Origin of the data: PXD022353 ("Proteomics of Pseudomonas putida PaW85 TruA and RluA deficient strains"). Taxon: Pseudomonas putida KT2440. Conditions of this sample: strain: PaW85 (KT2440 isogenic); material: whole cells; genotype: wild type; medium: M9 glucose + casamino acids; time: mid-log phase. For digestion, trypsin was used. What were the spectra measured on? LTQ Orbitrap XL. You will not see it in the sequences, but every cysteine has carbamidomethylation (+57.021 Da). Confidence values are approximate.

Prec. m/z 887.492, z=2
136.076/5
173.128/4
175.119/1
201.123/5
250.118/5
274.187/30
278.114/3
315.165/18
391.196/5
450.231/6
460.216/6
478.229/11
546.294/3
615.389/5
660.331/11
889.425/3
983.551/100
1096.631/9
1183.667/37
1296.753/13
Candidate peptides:
#1 SLNYLSLPGVDLLDVR, 0.99
Chemical formula: C80H132N20O25 | Bond coverage: 8 of 15 | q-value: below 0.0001 | Source protein: Uncharacterized protein (PP_5651, A0A140FWK1) | Residues: 71-86 | Protein's organism: Pseudomonas putida | Measured neutral mass: 1772.969 Da | Order not shown by the fragments: S1-L2, P8-D14
Labelled peaks:
- y9, 983.551
- y11, 1183.667
- y2, 274.187
- b3, 315.165
- y12, 1296.753
- b4, 478.229
- b6-H2O, 660.331
- y10, 1096.631
- b4-H2O, 460.216
- a4, 450.231
- int LNY, 391.196
- b2, 201.123
- int NY-CO, 250.118
- Y immonium, 136.076
- a2, 173.128
- int NY, 278.114
- y1, 175.119